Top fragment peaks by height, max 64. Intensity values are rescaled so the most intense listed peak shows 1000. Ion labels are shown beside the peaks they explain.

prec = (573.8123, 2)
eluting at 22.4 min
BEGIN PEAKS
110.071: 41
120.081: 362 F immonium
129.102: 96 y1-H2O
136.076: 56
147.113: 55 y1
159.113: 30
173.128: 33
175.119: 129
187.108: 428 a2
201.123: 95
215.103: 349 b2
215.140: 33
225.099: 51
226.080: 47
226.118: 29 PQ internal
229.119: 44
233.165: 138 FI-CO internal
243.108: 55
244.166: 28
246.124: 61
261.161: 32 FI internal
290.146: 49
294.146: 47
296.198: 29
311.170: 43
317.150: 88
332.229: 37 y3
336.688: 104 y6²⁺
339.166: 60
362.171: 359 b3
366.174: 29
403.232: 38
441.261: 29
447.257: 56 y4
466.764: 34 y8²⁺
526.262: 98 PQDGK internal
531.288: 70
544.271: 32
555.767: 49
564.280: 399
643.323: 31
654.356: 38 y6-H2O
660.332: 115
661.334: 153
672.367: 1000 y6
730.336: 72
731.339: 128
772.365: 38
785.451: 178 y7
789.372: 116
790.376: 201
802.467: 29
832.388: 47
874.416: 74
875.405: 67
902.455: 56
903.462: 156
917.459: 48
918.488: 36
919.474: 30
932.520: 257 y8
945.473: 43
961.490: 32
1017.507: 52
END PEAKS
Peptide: DVFIPQDGKK
P(correct): 99%
Other contenders: none in contention
Elemental formula: C52H83N13O16 | Monoisotopic mass: 1145.6081 Da | Precursor mass error: +1.7 ppm | Intensity explained: 53% | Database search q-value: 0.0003 | Protein: Cysteine--tRNA ligase, cytoplasmic (Cars1, Q9ER72) | Protein positions: 123-132 | Neutral mass: 1145.610 Da
Probably co-isolated: QNLEEQLDR (2+, m/z 572.78): y1 175.119, b2 243.108, y2 290.146, y3 403.232, y4 531.288, y5 660.332, y6 789.372, y7 902.455

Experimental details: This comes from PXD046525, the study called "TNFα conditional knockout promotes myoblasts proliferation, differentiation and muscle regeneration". Organism: Mus musculus. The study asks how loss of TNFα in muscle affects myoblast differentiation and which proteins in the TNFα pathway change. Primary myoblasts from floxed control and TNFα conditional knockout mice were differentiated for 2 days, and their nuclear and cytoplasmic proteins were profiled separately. Experimental condition: material: primary myoblasts; genotype: floxed control (Tnf flox); time: 2 days differentiation; extract: cytoplasmic protein fraction. The proteins underwent trypsin digestion. Tandem mass spectra were obtained on Orbitrap Exploris 480 by means of HCD fragmentation.